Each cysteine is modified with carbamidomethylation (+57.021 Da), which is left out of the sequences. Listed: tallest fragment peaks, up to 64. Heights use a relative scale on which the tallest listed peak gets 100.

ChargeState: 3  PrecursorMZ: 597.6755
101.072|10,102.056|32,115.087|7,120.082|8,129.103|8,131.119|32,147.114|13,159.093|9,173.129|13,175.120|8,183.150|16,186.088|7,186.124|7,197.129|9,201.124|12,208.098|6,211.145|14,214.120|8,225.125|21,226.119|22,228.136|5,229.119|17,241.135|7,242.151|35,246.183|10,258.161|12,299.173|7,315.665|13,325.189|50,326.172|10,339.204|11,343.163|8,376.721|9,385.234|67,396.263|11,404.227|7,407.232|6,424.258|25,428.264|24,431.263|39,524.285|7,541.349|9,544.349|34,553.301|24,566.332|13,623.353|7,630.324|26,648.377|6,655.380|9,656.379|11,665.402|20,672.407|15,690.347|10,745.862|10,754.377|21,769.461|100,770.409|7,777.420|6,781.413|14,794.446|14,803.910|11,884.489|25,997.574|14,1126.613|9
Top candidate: LQPLNVEIDPQIGQVK (near certain, 99%)
Modified residues: none
Mass error: +6.1 ppm
Explained intensity: 73%
Neutral mass: 1790.005 Da
Fragment ions: 101.072 [imm Q]; 102.056 [imm E]; 129.103 [y1-H2O]; 147.114 [y1]; 183.150 [internal PL-CO]; 186.088 [internal GQ]; 186.124 [internal NV-CO]; 201.124 [internal VE-CO]; 211.145 [internal PL]; 214.120 [internal NV]; 225.125 [b2-NH3]; 226.119 [internal QP]; 228.136 [internal LN]; 229.119 [internal VE]; 242.151 [b2]; 246.183 [y2]; 299.173 [internal QIG]; 325.189 [internal PLN]; 326.172 [internal IDP]; 339.204 [b3]; 343.163 [internal NVE]; 376.721 [y7-NH3++]; 385.234 [y7++]; 424.258 [internal PLNV]; 431.263 [y4]; 524.285 [internal PQIGQ]; 544.349 [y5]; 553.301 [internal PLNVE]; 566.332 [b5]; 623.353 [internal PQIGQV]; 648.377 [b6-NH3]; 655.380 [y6-NH3]; 665.402 [b6]; 672.407 [y6]; 769.461 [y7]; 777.420 [b7-NH3]; 794.446 [b7]; 884.489 [y8]; 997.574 [y9]; 1126.613 [y10]

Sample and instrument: The sample was obtained from Homo sapiens. Recorded for this sample: material: saliva; clinical group: healthy; fraction: 5. Fragmentation mode: HCD.